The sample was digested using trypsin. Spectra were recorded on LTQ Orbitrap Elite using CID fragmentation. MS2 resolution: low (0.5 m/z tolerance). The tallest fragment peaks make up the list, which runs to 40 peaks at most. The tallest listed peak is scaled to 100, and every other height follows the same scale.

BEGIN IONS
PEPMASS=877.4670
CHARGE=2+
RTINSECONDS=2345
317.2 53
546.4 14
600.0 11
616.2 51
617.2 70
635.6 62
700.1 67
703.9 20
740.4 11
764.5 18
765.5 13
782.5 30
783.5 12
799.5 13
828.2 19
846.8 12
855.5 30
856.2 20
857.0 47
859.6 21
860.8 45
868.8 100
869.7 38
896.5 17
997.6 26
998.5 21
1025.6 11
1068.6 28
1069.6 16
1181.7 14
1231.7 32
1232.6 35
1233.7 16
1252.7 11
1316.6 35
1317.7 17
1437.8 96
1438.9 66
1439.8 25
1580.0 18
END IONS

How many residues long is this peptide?
16 residues long.

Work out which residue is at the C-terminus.
Arginine, written R.

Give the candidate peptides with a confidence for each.
LLEEALATNPRNDAAR
Posterior probability: 0.99
Also possible: none close

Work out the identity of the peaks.
317.2 y3, 546.4 y5, 600.0 y11^2, 635.6 y12^2, 700.1 y13^2, 740.4 b7, 764.5 y14^2, 799.5 y7, 868.8 prec-18^2, 896.5 y8-17, 997.6 y9-17, 1068.6 y10-17, 1069.6 y10-17+i, 1181.7 y11-17, 1252.7 y12-17, 1437.8 b13, 1438.9 b13+i, 1580.0 b15